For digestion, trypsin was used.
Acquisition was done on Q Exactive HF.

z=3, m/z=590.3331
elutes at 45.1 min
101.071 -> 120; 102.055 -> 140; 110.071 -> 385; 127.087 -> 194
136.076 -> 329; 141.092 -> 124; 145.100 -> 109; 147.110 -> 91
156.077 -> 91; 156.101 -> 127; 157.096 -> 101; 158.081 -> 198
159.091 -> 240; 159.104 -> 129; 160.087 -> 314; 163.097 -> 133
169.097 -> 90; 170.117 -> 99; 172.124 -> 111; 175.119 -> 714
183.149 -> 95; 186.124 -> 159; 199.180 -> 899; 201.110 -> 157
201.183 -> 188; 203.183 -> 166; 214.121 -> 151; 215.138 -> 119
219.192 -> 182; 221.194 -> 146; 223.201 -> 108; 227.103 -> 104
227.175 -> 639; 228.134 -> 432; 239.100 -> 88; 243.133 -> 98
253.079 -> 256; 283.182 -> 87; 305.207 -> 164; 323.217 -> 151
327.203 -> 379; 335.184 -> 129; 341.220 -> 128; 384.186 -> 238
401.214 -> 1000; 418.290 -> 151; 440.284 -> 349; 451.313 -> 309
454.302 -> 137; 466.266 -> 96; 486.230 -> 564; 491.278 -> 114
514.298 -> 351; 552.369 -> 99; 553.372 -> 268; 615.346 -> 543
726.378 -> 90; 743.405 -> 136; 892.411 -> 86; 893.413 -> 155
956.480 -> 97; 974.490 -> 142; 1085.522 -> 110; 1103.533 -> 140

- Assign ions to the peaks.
  101.071 imm(Q), 102.055 imm(E), 175.119 y1, 199.180 a2, 201.110 y3(2+), 215.138 internal-TL, 227.103 internal-PE, 227.175 b2, 228.134 internal-IN, 243.133 internal-IE, 327.203 internal-INV, 341.220 internal-IIN, 384.186 y3-NH3, 401.214 y3, 440.284 internal-IINV, 454.302 b4, 514.298 y4, 553.372 b5, 615.346 y5, 726.378 y6-NH3, 743.405 y6, 956.480 y9-H2O, 974.490 y9, 1085.522 y10-H2O, 1103.533 y10

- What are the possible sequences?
  IIINVIESGSQTLPER (confident, 99%)

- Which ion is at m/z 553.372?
  The peak at m/z 553.372 is b5: the first 5 residues (IIINV), charge 1+.